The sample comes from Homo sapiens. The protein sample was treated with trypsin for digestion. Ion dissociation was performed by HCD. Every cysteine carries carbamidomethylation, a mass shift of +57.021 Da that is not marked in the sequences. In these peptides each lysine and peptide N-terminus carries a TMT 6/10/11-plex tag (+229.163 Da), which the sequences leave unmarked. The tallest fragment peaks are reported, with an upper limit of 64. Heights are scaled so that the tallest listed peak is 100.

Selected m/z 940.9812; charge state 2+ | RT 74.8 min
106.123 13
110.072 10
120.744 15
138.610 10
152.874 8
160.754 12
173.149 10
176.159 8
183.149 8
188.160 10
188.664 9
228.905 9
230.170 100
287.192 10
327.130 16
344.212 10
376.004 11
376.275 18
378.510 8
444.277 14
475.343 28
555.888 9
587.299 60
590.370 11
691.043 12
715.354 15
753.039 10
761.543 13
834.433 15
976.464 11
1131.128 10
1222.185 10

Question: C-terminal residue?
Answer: K (lysine).

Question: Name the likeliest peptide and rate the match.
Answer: GGQDQFNWEDVK (confident)

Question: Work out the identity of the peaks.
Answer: y1 376.275; y2 475.343; y3 590.370; b1 287.192; b2 344.212; b4 587.299; b5 715.354; b7 976.464; a3 444.277; cleaved tag 230.170

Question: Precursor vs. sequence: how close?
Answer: m/z (calc) = 940.9808; error = +0.4 ppm.

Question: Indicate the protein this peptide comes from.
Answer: Multiple myeloma tumor-associated protein 2 (MMTAG2, Q9BU76), residues 11 to 22.

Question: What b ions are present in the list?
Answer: b1, b2, b4, b5 and b7.